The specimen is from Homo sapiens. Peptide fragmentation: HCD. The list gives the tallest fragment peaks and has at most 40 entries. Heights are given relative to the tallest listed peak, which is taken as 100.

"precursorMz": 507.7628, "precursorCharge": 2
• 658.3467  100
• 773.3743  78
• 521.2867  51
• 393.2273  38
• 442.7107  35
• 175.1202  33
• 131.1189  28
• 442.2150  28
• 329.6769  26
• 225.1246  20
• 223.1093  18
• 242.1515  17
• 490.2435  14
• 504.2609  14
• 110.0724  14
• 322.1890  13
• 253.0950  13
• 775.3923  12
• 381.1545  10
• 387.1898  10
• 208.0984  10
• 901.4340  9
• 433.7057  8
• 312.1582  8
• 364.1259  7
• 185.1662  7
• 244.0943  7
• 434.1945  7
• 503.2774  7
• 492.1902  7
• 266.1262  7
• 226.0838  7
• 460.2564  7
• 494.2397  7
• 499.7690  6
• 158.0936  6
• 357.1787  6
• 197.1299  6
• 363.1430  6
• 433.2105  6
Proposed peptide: LQDHQAFR
Probability: 0.99
Elemental formula: C44H67N15O13 | Theoretical neutral mass: 1013.5043 Da | From protein: Helicase SRCAP (SRCAP, Q6ZRS2) | Location: 729-736 | Taxon: Homo sapiens | Neutral mass: 1013.511 Da | Stretches of unproven order: none
Marked peaks:
Imm-H 110.0724
y(1)-NH3 158.0936
y(1) 175.1202
b(2)-NH3 225.1246
b(2) 242.1515
internal QD 244.0943
internal DH 253.0950
internal HQ 266.1262
y(2) 322.1890
y(5)^2 329.6769
b(3) 357.1787
internal QDH 381.1545
y(6)^2 387.1898
y(3) 393.2273
y(7)-H2O^2 442.2150
y(7)-NH3^2 442.7107
b(4) 494.2397
y(4)-H2O 503.2774
y(4)-NH3 504.2609
y(4) 521.2867
y(5) 658.3467
y(6) 773.3743
y(7) 901.4340